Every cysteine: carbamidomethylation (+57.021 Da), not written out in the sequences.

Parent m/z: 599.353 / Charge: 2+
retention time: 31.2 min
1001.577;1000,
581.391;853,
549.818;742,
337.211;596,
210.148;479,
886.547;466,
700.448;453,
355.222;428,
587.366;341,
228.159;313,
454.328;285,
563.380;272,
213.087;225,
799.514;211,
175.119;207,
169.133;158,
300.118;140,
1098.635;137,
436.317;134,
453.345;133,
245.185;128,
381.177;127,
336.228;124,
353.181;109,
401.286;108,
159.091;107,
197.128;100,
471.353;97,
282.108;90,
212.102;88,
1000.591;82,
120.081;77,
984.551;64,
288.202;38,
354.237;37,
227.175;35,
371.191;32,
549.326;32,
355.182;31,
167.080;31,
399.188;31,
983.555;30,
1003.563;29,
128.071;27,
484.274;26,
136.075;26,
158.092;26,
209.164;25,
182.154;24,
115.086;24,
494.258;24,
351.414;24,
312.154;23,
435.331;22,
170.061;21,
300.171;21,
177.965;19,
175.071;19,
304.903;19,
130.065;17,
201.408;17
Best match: VPN[Deamidated]SVLWLLR [almost certain]
Mods: deamidation on N3
Matched intensity: 51%
Bond coverage: 9 of 9
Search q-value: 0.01
Fragment annotation: y1-NH3 at 158.092 | imm. W at 159.091 | a2 at 169.133 | y1 at 175.119 | b2 at 197.128 | internal-PN[Deamidated] at 213.087 | internal-LL at 227.175 | internal-PN[Deamidated]S-H2O at 282.108 | y2 at 288.202 | internal-PN[Deamidated]S at 300.118 | internal-LW at 300.171 | b3 at 312.154 | a4 at 371.191 | b4-H2O at 381.177 | b4 at 399.188 | y3 at 401.286 | y9(2+) at 549.818 | y4 at 587.366 | y5 at 700.448 | y6 at 799.514 | y7 at 886.547 | y8-NH3 at 984.551 | y8 at 1001.577 | y9 at 1098.635

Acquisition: The proteins had been digested by trypsin. The instrument was Q Exactive.